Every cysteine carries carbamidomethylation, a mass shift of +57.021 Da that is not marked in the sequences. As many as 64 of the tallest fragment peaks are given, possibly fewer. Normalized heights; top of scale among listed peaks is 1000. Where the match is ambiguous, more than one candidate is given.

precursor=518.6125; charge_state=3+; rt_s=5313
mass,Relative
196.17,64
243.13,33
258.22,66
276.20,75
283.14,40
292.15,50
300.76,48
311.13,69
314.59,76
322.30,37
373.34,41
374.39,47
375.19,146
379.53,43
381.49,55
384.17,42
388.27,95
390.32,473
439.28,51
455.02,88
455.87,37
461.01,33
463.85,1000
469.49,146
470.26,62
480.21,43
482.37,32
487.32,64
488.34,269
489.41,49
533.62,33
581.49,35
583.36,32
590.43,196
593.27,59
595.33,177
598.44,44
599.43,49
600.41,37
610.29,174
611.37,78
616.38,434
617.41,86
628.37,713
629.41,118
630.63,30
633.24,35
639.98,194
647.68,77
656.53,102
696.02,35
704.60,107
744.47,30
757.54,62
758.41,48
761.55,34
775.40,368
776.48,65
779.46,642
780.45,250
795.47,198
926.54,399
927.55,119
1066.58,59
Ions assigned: y7 2+ at 463.85, b6 at 628.37, y6 at 779.46, y6 2+ at 390.32, y5 at 616.38, y7 at 926.54, b7 at 775.40, y4 at 488.34, y6 13C at 780.45, b10 2+ at 590.43, b11 2+ at 639.98, b6-H2O at 610.29, y3 at 375.19, y7 13C at 927.55, b6 13C at 629.41, b12 2+ at 704.60, y11 2+ at 656.53, b7 2+ at 388.27, y7-H2O 2+ at 455.02, y5 13C at 617.41, y2 at 276.20, b7 13C at 776.48, a5 at 487.32, b9 at 1066.58, y4 13C at 489.41, y5-H2O at 598.44, b2 at 243.13
ID: IESQGLFYQLVEK
Confidence: very high, 99%
Molecular formula: C72H112N16O22; Monoisotopic mass: 1552.8137 Da; Intensity explained: 75%; Bond coverage: 8 of 12; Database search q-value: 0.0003; Protein's organism: Mesomycoplasma hyopneumoniae; Neutral mass: 1552.816 Da; Residues whose order the peaks leave open: I1-E2, S3-L6

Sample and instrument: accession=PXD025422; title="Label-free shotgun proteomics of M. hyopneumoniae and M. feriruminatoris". Species listed for the study: Mesomycoplasma hyopneumoniae 232 and Mycoplasma feriruminatoris. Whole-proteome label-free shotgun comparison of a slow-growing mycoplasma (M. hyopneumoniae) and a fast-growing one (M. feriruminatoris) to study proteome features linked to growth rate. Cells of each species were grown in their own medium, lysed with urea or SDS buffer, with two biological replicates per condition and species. Recorded for this sample: strain: 232; material: cells; medium: Hayflick medium without glucose with 0.5% sodium pyruvate; time: 48 h growth. Digestion enzyme: trypsin. Recorded with CID fragmentation (instrument: LTQ Orbitrap Velos). MS2 resolution: low (0.5 m/z tolerance).